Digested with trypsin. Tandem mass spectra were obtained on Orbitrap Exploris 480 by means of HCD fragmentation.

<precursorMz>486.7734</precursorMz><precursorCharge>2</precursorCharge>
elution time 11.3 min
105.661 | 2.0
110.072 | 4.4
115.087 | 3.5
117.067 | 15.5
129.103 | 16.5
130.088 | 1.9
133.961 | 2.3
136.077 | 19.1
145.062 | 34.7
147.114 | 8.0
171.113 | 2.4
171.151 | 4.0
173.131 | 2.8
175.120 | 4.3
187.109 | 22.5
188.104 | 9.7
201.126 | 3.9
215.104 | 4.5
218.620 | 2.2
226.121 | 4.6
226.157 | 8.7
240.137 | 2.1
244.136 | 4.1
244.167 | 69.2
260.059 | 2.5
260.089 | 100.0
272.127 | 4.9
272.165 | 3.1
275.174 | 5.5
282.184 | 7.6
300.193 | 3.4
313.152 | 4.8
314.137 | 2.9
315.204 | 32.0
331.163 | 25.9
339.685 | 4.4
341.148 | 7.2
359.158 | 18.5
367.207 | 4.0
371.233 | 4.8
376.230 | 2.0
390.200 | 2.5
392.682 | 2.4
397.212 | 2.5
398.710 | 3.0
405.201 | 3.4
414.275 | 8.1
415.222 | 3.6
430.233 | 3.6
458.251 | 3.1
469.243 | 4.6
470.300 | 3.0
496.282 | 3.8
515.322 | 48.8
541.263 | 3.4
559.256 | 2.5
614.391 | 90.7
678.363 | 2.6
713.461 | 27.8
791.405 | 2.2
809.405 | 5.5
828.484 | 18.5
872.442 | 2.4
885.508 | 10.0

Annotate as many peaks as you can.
[(147.11, "y1 +K"), (244.17, "y2 +P"), (315.20, "y3 +A"), (414.28, "y4 +V"), (515.32, "y5 +T"), (614.39, "y6 +V"), (713.46, "y7 +V"), (828.48, "y8 +D"), (885.51, "y9 +G"), (145.06, "b2 +SG"), (260.09, "b3 +D"), (359.16, "b4 +V"), (129.10, "y1-H2O"), (130.09, "y1-NH3"), (226.16, "y2-H2O"), (341.15, "b4-H2O"), (541.26, "b6-H2O"), (117.07, "a2"), (331.16, "a4"), (171.11, "internal VA"), (173.13, "internal VT-CO"), (187.11, "internal DV-CO"), (201.13, "internal VT"), (215.10, "internal DV"), (272.13, "internal GDV"), (282.18, "internal VVT-H2O"), (300.19, "internal VVT"), (371.23, "internal VTVA"), (415.22, "internal DVVT")]

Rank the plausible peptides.
SGDVVTVAPK [0.99]

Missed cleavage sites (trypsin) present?
The peptide contains none.